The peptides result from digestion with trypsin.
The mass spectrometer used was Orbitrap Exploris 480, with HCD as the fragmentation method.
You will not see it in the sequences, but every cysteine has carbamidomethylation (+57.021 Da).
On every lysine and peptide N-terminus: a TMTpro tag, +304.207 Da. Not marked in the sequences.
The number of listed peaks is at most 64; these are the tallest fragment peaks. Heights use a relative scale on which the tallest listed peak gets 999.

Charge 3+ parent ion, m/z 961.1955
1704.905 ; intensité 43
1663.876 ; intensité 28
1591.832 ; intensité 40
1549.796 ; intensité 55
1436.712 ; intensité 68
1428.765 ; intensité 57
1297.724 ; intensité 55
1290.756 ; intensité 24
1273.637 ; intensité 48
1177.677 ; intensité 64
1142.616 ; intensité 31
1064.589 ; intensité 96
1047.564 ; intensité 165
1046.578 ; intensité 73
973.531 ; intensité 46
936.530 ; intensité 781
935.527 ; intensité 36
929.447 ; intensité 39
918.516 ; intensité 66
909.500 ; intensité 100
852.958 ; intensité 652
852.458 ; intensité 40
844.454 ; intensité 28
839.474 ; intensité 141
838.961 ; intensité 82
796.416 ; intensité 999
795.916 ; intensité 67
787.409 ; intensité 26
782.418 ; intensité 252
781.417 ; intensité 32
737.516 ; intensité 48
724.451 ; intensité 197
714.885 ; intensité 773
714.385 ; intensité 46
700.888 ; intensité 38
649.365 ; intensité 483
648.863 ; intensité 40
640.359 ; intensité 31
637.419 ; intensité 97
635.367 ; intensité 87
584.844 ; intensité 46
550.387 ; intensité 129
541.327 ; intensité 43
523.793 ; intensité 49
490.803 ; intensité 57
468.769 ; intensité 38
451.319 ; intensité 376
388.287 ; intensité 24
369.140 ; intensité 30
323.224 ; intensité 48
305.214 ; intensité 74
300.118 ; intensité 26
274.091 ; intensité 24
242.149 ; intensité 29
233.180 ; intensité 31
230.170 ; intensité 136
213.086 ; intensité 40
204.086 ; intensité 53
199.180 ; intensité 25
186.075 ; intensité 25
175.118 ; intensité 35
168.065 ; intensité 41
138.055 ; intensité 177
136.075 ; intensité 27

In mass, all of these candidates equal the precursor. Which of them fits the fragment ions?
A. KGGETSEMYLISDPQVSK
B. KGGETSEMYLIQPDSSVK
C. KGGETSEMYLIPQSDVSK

B, KGGETSEMYLIQPDSSVK.

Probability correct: 0.99
Annotated peaks: 136.075 -> imm(Y), 213.086 -> int(PD), 242.149 -> int(IQ), 300.118 -> int(PDS), 305.214 -> intact tag, 451.319 -> y1, 468.769 -> y6 2+, 490.803 -> b4 2+, 523.793 -> y7-H2O 2+, 541.327 -> b5 2+, 550.387 -> y2, 584.844 -> b6 2+, 637.419 -> y3, 640.359 -> b7-H2O 2+, 649.365 -> b7 2+, 714.885 -> b8 2+, 724.451 -> y4, 737.516 -> b1, 787.409 -> b9-H2O 2+, 796.416 -> b9 2+, 839.474 -> y5, 852.958 -> b10 2+, 909.500 -> b11 2+, 918.516 -> y6-H2O, 936.530 -> y6, 973.531 -> b12 2+, 1046.578 -> y7-H2O, 1047.564 -> y7-NH3, 1064.589 -> y7, 1177.677 -> y8, 1290.756 -> y9, 1297.724 -> b7, 1428.765 -> b8, 1591.832 -> b9, 1704.905 -> b10